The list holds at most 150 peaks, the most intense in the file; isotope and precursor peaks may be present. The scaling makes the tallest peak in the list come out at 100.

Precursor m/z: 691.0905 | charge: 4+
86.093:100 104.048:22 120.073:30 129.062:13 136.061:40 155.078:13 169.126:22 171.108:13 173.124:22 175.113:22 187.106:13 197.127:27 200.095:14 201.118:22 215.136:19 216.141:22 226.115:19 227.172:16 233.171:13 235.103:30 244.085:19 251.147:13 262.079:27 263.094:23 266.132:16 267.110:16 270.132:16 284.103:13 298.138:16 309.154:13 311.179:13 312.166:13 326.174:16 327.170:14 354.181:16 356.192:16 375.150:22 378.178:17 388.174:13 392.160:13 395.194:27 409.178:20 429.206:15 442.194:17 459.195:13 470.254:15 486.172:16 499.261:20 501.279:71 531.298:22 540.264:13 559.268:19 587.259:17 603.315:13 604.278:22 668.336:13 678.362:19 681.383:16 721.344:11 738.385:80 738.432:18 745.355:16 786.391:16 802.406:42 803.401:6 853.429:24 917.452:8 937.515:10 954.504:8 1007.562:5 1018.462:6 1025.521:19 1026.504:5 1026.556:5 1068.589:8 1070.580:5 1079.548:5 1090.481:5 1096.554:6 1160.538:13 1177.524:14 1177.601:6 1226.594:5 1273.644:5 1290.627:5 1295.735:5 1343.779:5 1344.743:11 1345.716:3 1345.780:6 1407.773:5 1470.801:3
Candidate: NM(ox)ITGAAQMDGAILVVAATDGPM(ox)PQTR
Posterior probability: 90%
Molecular formula: C114H193N33O40S3 | Precursor mass error: +3.0 ppm | Bond coverage: 11 of 26 | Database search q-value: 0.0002 | Observed mass: 2760.333 Da | Order not fixed by the main ion series: N1-M2, I3-A6, A7-A12, L14-V16, P22-M23, P24-T26
Peak assignments: 175.11 [y(1)], 244.09 [b(2)-18], 251.15 [y(4)^2], 262.08 [b(2)], 459.20 [y(8)^2], 501.28 [y(4)], 587.26 [b(6)-17], 604.28 [b(6)], 738.39 [y(7)-64], 745.36 [y(6)], 802.41 [y(7)], 803.40 [y(7) iso1], 853.43 [y(8)-64], 917.45 [y(8)], 1018.46 [y(9)], 1079.55 [y(21)^2], 1096.55 [y(11)-64], 1160.54 [y(11)], 1177.52 [b(12)], 1226.59 [b(13)-64], 1290.63 [b(13)], 1407.77 [y(14)-64]

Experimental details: The protease used was trypsin.